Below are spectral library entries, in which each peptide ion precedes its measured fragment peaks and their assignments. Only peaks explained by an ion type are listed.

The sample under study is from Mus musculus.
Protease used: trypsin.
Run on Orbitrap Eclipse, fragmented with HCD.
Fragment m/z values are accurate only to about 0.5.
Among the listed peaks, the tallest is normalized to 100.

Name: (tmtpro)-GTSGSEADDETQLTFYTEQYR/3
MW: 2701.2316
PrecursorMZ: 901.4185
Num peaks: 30
338.3 13 y2
362.4 13 b1
449.4 17 y3-NH3
466.3 22 y3
522.3 11 a3
550.3 21 b3
595.4 11 y4
607.4 30 b4
694.5 30 b5
695.5 12 b5 isotope
696.5 19 y5
805.5 11 b6-H2O
823.6 69 b6
824.7 27 b6 isotope
859.6 48 y6
860.5 29 y6 isotope
894.6 43 b7
1006.6 58 y7
1009.7 45 b8
1010.6 11 b8 isotope
1107.8 100 y8
1108.8 46 y8 isotope
1124.7 30 b9
1125.8 15 b9 isotope
1221.0 57 y9
1221.9 31 y9 isotope
1253.9 27 b10
1254.8 11 b10 isotope
1348.9 17 y10
1349.8 11 y10 isotope
Assignment confidence: 0.99